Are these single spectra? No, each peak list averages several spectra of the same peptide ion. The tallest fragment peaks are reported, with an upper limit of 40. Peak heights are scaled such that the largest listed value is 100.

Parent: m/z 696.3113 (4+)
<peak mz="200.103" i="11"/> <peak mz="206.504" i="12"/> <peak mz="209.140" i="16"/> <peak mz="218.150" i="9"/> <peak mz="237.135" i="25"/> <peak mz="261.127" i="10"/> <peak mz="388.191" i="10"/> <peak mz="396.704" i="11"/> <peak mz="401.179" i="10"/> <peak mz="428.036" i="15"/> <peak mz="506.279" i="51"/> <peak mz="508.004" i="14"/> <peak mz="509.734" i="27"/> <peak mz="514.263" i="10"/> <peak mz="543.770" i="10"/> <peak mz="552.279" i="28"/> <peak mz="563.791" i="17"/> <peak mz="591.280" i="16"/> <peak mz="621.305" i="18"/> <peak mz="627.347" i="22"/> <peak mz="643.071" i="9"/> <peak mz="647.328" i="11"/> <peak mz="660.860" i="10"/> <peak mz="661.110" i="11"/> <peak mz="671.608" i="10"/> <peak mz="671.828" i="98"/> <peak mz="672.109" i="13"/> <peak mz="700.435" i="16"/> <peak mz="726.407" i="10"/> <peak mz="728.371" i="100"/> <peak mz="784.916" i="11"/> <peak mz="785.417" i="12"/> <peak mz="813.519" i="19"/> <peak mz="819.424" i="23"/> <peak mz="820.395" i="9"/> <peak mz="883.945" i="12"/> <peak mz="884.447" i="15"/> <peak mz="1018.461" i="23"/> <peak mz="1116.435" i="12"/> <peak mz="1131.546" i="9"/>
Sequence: HVT(ph)LNGSEES(ph)IITDDERPFVAHR (0.45); or HVTLNGS(ph)EES(ph)IITDDERPFVAHR (0.40)
Assignments for the leading candidate:
ion	m/z
a2	209.140
b2	237.135
int(DER)	401.179
y8^2	506.279
y9^2	563.791
y10^2	621.305
y11^2	671.828
y6	726.407
y12^2	728.371
y13^2	784.916
y13^2+i	785.417
y14-98^2	819.424
b8-98	820.395
y15-98^2	883.945
y15-98^2+i	884.447
b10-98	1116.435

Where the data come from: Taxon: Escherichia coli. Fragmentation method: HCD.